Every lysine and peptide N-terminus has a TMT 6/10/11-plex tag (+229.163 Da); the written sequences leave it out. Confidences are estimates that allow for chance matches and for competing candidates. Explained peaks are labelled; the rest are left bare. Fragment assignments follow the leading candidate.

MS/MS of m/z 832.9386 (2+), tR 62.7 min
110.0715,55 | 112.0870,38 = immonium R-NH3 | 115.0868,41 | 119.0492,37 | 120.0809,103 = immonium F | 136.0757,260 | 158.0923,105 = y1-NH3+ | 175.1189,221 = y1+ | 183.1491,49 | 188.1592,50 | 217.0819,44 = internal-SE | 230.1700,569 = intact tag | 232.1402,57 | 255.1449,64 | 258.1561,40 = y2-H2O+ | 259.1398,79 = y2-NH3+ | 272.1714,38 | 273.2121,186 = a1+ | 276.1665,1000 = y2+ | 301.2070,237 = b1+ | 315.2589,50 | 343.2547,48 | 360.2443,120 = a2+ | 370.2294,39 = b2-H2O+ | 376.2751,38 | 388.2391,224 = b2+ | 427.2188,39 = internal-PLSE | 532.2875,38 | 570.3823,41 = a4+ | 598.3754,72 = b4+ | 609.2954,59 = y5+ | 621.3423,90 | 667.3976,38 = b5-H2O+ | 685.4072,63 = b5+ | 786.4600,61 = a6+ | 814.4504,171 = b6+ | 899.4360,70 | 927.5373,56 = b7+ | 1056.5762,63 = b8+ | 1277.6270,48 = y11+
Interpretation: ASPLSELEFADTR
Reliability: 0.99
Next best: n/a
Mods: only the fixed ones
Elemental formula: C70[13C]4H118N17[15N]O25
Theoretical neutral mass: 1663.8620 Da
Precursor error: +0.4 ppm
Matched intensity: 79%
Bond coverage: 9 of 12
Protein match: Uncharacterized protein (KIW84_030932, A0A9D4XPH3)
Measured neutral mass: 1663.863 Da
Order taken from the database: P3-L4, F9-D11

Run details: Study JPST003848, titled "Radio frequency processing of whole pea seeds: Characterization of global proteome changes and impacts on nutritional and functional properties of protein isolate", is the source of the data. Species of origin: Lathyrus oleraceus subsp. oleraceus. Recorded for this sample: material: seed protein isolate. The proteins had been digested by trypsin. Fragment spectra were generated by HCD and measured on Q Exactive.